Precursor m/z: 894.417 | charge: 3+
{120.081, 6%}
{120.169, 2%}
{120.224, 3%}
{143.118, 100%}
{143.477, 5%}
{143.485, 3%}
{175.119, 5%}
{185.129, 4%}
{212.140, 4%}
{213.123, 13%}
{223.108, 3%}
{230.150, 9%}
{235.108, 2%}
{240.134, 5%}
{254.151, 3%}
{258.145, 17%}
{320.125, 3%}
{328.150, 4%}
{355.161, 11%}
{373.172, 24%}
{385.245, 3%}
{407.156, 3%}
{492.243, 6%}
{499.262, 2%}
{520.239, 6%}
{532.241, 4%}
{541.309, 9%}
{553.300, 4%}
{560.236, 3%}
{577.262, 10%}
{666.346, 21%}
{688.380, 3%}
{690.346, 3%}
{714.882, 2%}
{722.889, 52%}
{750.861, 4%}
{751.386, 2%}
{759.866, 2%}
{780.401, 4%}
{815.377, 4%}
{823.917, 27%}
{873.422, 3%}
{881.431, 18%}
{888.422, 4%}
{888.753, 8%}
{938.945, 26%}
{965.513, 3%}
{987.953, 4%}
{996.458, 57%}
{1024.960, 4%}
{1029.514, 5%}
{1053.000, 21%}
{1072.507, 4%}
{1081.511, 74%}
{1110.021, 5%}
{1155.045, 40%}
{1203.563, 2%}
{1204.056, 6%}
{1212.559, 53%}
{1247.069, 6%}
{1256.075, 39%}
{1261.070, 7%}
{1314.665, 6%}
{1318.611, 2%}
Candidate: (cam)-LSDFGLDDDSDLPEFNRFPPATR (moderate, 80%); else something else (very low, 20%)
Precursor neutral mass: 2680.229 Da
Assignments: y1 = 175.12, y5 = 541.31, y6 = 688.38, y9++ = 553.30, y11++ = 666.35, y12++ = 722.89, y13++ = 780.40, y14++ = 823.92, y15++ = 881.43, y16++ = 938.95, y17++ = 996.46, y18++ = 1053.00, y19++ = 1081.51, y20++ = 1155.05, y21++ = 1212.56, y22++ = 1256.08, b2 = 258.15, b3 = 373.17, b4 = 520.24, b5 = 577.26, b6 = 690.35, y11-NH3 = 1314.67, y17-NH3++ = 987.95, y19-H2O++ = 1072.51, y21-NH3++ = 1204.06, y22-H2O++ = 1247.07, b2-H2O = 240.13, b3-H2O = 355.16, a1 = 143.12, a2 = 230.15, a4 = 492.24, parent-H2O+++ = 888.42, parent-NH3+++ = 888.75, internal DFG = 320.13, internal SDFG = 407.16, imm(F) = 120.08

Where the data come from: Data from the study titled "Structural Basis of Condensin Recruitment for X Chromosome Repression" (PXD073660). Species of origin: Caenorhabditis elegans. Recorded for this sample: treatment: BS3 cross-linking; dose: 0.5 mM BS3; extract: in-gel trypsin digest of cross-linked bands. Digested with trypsin. Instrument: Orbitrap Ascend.